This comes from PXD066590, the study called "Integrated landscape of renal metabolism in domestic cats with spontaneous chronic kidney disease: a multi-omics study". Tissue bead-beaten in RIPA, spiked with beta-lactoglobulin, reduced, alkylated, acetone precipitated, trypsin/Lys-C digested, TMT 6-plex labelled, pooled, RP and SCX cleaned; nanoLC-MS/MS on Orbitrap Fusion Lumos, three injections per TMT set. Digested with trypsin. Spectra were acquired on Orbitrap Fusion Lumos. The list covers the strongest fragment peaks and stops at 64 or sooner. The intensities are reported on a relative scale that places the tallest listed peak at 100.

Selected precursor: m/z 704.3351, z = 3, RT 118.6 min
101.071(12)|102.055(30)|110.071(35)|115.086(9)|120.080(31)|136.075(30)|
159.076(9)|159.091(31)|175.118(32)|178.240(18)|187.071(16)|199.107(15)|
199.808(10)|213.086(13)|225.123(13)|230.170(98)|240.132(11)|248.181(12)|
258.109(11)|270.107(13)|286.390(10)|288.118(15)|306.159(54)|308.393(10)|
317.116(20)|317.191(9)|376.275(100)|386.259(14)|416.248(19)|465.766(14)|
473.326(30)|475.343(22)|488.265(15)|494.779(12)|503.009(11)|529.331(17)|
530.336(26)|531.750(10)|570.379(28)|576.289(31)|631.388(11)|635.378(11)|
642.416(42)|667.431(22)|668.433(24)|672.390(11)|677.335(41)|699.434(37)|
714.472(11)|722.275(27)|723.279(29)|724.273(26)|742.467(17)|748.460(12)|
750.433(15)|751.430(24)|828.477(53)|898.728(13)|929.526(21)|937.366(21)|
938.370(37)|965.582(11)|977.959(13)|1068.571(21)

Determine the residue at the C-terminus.
Arginine (R).

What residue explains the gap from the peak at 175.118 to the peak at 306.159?
It works out to 131.041, which fits methionine (M) (residue mass 131.040).

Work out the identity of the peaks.
101.071 Imm-Q, 102.055 Imm-E, 159.091 Imm-W, 175.118 y1, 230.170 tag ion, 270.107 GET-H2O internal, 288.118 GET internal, 306.159 y2, 416.248 b1, 529.331 b2, 642.416 b3, 699.434 b4, 722.275 y6, 828.477 b5, 929.526 b6, 937.366 y8

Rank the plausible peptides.
(+229.16)-WLLGETSSASQGDEDMR
Conf.: 0.99
Next best: none close

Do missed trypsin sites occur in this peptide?
No, none.

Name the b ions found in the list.
b1, b2, b3, b4, b5 and b6.

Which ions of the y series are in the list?
y1, y2, y6 and y8.